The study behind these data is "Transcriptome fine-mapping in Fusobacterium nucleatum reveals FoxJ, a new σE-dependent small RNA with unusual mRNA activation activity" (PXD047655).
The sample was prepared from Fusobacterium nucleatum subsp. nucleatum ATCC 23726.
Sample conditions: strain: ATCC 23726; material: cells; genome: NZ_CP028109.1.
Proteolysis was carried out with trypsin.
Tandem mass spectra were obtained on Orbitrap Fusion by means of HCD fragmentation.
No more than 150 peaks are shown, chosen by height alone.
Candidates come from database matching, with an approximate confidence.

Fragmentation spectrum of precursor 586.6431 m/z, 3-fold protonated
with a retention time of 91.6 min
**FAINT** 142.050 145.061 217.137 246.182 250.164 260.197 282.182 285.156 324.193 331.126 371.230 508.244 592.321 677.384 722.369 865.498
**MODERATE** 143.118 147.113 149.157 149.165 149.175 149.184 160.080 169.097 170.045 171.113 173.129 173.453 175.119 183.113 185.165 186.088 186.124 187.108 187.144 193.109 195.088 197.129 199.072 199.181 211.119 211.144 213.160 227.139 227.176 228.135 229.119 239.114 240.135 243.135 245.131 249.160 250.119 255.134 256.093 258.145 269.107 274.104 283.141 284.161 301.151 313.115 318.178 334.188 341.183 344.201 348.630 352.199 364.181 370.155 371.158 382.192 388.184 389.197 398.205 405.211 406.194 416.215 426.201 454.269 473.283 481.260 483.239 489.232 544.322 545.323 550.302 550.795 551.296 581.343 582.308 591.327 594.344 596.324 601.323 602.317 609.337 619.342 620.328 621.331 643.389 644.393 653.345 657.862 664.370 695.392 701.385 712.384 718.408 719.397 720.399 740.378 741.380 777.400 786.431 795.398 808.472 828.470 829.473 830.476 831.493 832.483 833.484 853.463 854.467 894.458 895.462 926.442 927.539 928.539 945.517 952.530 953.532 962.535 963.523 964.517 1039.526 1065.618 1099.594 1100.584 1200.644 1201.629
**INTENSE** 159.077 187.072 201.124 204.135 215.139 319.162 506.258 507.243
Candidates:
#1 GESGIITHMLVITSN[Deamidated]GK (95%)
Formula: C75H128N20O26S
Theoretical neutral mass: 1756.9029 Da
Mass error: +2.6 ppm
Matched intensity: 57%
Cleavages seen: 15 of 16
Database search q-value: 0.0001
Order not shown by the fragments: G1-E2
Fragment annotation:
y1	147.113
y2	204.135
y3	319.162
y4	406.194
y5	507.243
y6	620.328
y7	719.397
y8	832.483
y9	963.523
y10	1100.584
y10^2+	550.795
y11	1201.629
y11^2+	601.323
y12^2+	657.862
y15^2+	786.431
b2	187.072
b3	274.104
b4	331.126
b8	795.398
b8^2+	398.205
b9	926.442
b10	1039.526
y2-18	186.124
y2-17	187.108
y3-18	301.151
y4-18	388.184
y4-17^2+	195.088
y5-18	489.232
y6-18	602.317
y7-18	701.385
y9-18	945.517
b3-18	256.093
b4-18	313.115
b5-18	426.201
b8-18	777.400
b8-18^2+	389.197
a2	159.077
int. GI-28	143.118
int. SG	145.061
int. GI	171.113
int. LV-28	185.165
int. IT-28	187.144
int. IT-18	197.129
int. II-28	199.181
int. TH-28	211.119
int. LV	213.160
int. IT	215.139
int. ML-28	217.137
int. II	227.176
int. TH	239.114
int. SGI-18	240.135
int. ML	245.131
int. SGI	258.145
int. HM	269.107
int. ITH-18	334.188
int. MLV	344.201
int. ITH	352.199
int. THM	370.155
int. SGII	371.230
int. HML	382.192
int. HMLV	481.260
int. ITHM	483.239
a2 13C	160.080
int. THM 13C	371.158
y5 13C	508.244
y10^2+ 13C	551.296
y6 13C	621.331
y7 13C	720.399
y8 13C	833.484